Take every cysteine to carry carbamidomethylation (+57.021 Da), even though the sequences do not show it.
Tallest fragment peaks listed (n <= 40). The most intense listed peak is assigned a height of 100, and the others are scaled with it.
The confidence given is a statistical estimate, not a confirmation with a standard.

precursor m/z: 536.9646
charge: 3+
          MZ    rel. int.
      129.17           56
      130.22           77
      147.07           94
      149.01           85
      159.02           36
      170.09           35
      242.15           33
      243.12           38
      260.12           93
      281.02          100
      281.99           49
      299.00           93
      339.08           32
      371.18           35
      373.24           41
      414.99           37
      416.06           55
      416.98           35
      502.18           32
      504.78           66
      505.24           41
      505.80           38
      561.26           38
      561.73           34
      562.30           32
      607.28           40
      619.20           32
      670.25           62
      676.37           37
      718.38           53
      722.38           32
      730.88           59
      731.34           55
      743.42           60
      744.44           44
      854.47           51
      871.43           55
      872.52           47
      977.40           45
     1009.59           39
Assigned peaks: 147.07 (y1) | 242.15 (y2-H2O) | 260.12 (y2) | 373.24 (y3) | 502.18 (y4) | 504.78 (y8++) | 561.26 (y9++) | 619.20 (y10++ or b10++) | 743.42 (y6) | 871.43 (y7)
ID: MQLDLHQLQELLK 0.99
PTMs: none | Formula: C71H121N19O21S | Calculated monoisotopic mass: 1607.8705 Da | Mass error: +0.9 ppm | Backbone bonds with an ion: 8 of 12 | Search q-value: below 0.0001 | Protein match: Biotin carboxyl carrier protein of acetyl-CoA carboxylase (Tery_1314, Q116D5) | Species: Trichodesmium erythraeum | Observed mass: 1607.872 Da | Order not fixed by the main ion series: M1-D4, L8-Q9

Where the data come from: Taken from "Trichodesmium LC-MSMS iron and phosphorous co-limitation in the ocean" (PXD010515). The sample analysed here came from Trichodesmium erythraeum IMS101. Sample conditions: strain: IMS101. The enzyme used for digestion was trypsin. MS/MS acquired on Orbitrap Fusion. Expect fragment mass errors of up to 0.5 m/z.